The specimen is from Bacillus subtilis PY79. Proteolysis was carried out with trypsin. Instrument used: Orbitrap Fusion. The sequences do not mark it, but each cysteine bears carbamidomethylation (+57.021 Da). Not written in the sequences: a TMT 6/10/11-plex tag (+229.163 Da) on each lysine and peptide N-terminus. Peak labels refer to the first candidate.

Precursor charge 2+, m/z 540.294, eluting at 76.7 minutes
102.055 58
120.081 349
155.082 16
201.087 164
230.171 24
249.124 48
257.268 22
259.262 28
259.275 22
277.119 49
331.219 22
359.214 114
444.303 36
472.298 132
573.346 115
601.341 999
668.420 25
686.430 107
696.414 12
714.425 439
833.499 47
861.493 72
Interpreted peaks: b(1) (359.214), b(2) (472.298), b(3) (601.341), b(4) (714.425), b(5) (861.493), y(2)-H2O (201.087), b(4)-H2O (696.414), a(1) (331.219), a(2) (444.303), a(3) (573.346), a(4) (686.430), a(5) (833.499), internal FE-CO (249.124), internal FE (277.119), immonium E (102.055), immonium F (120.081), whole tag (230.171)
Sequence: EIEIFEA
Match confidence: 0.98
Calculated monoisotopic mass: 1078.5749 Da
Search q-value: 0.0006
Source protein: Large ribosomal subunit protein uL23 (rplW, P42924)
Protein positions: 89-95
Neutral mass: 1078.573 Da
Order taken from the database: E6-A7